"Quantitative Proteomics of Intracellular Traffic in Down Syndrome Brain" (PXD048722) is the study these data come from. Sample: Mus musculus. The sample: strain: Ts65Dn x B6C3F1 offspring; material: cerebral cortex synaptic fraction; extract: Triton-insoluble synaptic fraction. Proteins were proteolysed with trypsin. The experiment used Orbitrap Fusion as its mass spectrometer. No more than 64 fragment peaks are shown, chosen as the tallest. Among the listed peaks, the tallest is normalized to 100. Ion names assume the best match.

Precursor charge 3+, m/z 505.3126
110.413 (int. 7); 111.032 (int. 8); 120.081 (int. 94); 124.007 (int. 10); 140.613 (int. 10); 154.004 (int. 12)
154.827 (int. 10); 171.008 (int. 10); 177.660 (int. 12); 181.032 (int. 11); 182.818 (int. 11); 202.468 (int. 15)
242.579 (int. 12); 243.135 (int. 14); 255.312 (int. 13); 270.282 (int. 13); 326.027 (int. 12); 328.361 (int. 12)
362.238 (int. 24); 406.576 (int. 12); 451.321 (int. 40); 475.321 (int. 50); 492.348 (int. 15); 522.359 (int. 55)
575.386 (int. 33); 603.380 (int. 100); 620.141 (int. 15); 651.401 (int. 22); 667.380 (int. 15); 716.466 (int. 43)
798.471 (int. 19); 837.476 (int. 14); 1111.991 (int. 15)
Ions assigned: 451.321 -> y1 | 522.359 -> y2 | 651.401 -> y3 | 798.471 -> y4 | 362.238 -> b1 | 475.321 -> b2 | 603.380 -> b3 | 716.466 -> b4 | 575.386 -> a3 | 120.081 -> Imm-F
Sequence: [+304.2071]-GLQLFEAK[+304.2071] (0.99)
Error: -0.1 ppm | Matched intensity: 63% | Cleavages seen: 7 of 7 | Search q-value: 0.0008 | From protein: Pleckstrin homology-like domain family A member 3 (Phlda3, Q9WV95) | Protein's organism: Mus musculus